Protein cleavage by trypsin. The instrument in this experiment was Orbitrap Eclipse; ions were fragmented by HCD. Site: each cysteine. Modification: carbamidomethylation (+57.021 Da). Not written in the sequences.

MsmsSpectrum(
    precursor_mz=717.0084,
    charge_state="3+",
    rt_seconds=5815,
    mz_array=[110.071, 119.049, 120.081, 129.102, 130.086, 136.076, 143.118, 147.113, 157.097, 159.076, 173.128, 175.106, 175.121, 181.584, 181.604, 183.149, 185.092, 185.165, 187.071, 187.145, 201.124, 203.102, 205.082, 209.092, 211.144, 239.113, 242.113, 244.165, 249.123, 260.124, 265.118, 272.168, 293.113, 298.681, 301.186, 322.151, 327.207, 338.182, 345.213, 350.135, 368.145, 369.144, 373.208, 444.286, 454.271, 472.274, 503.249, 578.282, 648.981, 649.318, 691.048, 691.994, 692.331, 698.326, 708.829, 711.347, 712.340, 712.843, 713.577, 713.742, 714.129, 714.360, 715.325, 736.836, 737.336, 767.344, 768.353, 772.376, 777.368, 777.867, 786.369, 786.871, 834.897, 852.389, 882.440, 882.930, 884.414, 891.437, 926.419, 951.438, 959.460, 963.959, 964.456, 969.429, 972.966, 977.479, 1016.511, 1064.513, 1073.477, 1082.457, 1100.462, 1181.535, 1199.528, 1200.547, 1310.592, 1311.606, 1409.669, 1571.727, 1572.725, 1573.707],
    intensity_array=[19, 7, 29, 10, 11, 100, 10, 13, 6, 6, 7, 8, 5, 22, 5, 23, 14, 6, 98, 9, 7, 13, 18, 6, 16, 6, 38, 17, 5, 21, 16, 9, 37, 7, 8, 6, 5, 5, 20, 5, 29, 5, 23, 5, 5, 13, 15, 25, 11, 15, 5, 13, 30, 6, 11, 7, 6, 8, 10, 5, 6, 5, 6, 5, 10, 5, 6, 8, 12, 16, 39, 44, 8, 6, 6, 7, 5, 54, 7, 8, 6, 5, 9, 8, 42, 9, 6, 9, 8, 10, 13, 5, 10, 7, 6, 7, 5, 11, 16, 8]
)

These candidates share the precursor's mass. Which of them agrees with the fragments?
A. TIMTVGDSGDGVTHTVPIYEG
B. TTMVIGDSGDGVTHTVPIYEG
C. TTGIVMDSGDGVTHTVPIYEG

C, which is TTGIVMDSGDGVTHTVPIYEG. Match counts for b and y ions: 10 for A, 11 for B and 14 for C.

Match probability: 0.99
Peak identities:
- 110.071: Imm-H
- 129.102: int(GV-CO)
- 136.076: Imm-Y
- 157.097: int(GV)
- 159.076: int(TG)
- 173.128: int(VT-CO)
- 175.106: a(2)
- 183.149: int(PI-CO)
- 185.092: b(2)-H2O
- 187.071: y(2)-H2O
- 201.124: int(VT)
- 203.102: b(2)
- 205.082: y(2)
- 211.144: int(PI)
- 239.113: int(TH)
- 242.113: b(3)-H2O
- 260.124: b(3)
- 265.118: int(YE-CO)
- 293.113: int(YE)
- 338.182: int(VTH)
- 345.213: a(4)
- 350.135: y(3)-H2O
- 368.145: y(3)
- 373.208: b(4)
- 454.271: b(5)-H2O
- 472.274: b(5)
- 503.249: int(PIYE)
- 578.282: y(5)
- 736.836: b(15)++
- 777.368: b(16)-H2O++
- 777.867: b(16)-H2O++ M+1
- 786.369: b(16)++
- 786.871: b(16)++ M+1
- 834.897: b(17)++
- 882.440: b(18)-H2O++
- 891.437: b(18)++
- 963.959: b(19)-H2O++
- 964.456: b(19)-H2O++ M+1
- 972.966: b(19)++
- 1016.511: y(9)
- 1571.727: b(16)
- 1572.725: b(16) M+1